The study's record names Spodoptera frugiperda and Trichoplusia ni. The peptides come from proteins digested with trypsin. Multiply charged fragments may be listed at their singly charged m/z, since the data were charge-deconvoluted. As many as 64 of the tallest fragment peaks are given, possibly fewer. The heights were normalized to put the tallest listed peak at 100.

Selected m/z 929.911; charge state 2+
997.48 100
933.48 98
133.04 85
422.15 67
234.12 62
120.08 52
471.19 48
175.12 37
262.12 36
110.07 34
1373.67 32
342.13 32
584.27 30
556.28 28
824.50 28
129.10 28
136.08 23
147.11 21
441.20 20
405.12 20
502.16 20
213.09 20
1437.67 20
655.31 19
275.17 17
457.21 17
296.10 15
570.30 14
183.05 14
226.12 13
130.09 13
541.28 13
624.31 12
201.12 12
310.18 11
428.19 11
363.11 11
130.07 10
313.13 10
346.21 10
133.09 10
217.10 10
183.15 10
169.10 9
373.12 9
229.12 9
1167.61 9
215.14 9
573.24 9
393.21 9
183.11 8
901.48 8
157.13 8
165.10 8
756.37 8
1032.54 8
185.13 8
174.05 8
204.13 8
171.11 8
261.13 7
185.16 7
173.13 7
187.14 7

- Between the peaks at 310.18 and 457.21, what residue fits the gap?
  gap=147.03; residue=methionine (M) with oxidation; residue mass=147.04

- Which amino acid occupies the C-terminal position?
  The residue is lysine (K).

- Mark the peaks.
  y1 +K 147.11
y2 +Y 310.18
y3 +M[Oxidation] 457.21
y4 +L 570.30
y5 +W 756.37
y8 +PGS 997.48
y12 1437.67
b2 +NF 262.12
b3 +C[Carbamidomethyl] 422.15
y1-H2O 129.10
y1-NH3 130.09
y3-CH4SO 393.21
y8-CH4SO 933.48
y9-CH4SO 1032.54
y12-CH4SO 1373.67
b3-NH3 405.12
a2 234.12
PDE internal 342.13
C[Carbamidomethyl]PD internal 373.12
PGSW internal 428.19
PDEV internal 441.20
C[Carbamidomethyl]PDE internal 502.16
PGSWL internal 541.28
F immonium 120.08
C(cam) immonium 133.04
Y immonium 136.08

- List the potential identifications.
  NFC[Carbamidomethyl]PDEVPGSWLM[Oxidation]YK
Estimated confidence: very strong
Also possible: -

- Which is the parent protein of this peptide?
  SFRICE_007767 (SFRICE_007767, A0A2H1WHZ0, Spodoptera frugiperda), residues 235 to 249; the same sequence is also encoded elsewhere (other genes: 1).

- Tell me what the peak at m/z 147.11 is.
  Ion y1 is the peak at m/z 147.11: the last residue (K), charge 1+.

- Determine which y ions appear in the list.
  y1, y2, y3, y4, y5, y8 and y12.

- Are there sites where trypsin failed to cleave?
  No site was missed.